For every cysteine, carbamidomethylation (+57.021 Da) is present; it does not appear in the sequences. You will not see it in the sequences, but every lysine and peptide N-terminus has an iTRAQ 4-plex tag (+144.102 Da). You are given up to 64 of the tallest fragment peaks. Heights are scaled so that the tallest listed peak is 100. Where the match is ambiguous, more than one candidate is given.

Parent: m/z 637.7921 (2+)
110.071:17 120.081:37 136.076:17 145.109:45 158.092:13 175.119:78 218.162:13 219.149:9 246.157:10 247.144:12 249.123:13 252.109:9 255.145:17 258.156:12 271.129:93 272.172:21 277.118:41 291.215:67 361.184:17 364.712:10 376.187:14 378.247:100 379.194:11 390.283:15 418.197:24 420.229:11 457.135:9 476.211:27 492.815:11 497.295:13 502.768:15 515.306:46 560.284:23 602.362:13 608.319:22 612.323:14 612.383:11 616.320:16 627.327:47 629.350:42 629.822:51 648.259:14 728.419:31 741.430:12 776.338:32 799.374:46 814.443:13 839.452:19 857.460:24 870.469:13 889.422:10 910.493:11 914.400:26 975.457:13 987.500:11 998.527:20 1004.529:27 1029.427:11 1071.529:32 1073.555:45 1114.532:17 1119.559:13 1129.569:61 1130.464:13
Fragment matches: 120.081 = imm F, 145.109 = whole tag, 158.092 = y1-NH3, 175.119 = y1, 218.162 = a1, 246.157 = b1, 361.184 = b2, 476.211 = b3, 627.327 = y5, 648.259 = b5, 799.374 = y7, 914.400 = y8, 1029.427 = y9
Rank 1: TDN[Deamidated]GDFASFR
Assignment confidence: confident
Modifications: deamidation on N3
Calculated mass: 1273.5697 Da
Mass error: -0.0 ppm
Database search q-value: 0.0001

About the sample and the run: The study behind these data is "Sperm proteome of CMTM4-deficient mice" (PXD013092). Material from Mus musculus was analysed. Sample conditions: material: sperm; itraq mix: Cmtm4 knockout and wild type. The proteins had been digested by trypsin. Instrument = Q Exactive.